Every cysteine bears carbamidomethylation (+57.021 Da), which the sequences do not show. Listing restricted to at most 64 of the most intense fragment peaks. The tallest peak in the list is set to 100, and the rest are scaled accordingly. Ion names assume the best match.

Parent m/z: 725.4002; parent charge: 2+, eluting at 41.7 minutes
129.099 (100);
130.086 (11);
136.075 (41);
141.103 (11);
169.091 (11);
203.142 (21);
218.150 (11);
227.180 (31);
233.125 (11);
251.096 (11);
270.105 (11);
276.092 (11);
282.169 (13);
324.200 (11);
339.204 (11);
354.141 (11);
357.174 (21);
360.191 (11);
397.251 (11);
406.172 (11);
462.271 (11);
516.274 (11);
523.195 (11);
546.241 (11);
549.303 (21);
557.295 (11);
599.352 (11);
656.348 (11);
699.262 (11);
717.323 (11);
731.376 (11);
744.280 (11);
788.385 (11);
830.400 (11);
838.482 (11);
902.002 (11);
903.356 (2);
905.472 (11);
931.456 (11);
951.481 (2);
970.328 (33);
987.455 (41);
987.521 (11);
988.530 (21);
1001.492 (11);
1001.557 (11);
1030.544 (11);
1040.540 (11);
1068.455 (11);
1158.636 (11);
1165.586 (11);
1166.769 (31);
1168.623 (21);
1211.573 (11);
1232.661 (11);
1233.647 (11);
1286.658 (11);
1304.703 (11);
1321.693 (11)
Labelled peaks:
mz,ion
218.150,y(2)
988.530,y(9)
1158.636,y(11)
1321.693,y(12)
462.271,b(4)
549.303,b(5)
905.472,b(8)
1232.661,b(11)
129.099,y(1)-H2O
130.086,y(1)-NH3
1286.658,b(12)-NH3
357.174,int(IDQ)
136.075,imm. Y
1233.647,b(11) M+1
Matches: {"KYGLSIDQLVDAK": "99%"}
Molecular formula: C65H108N16O21
Cleavages seen: 6 of 12
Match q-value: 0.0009

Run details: The sample was taken from Vitis vinifera. Conditions of this sample: material: leaf apoplastic fluid; extract: apoplastic proteins, methanol/ammonium acetate precipitated, in-gel trypsin digest. Digestion enzyme: trypsin. The experiment used TripleTOF 6600 as its mass spectrometer.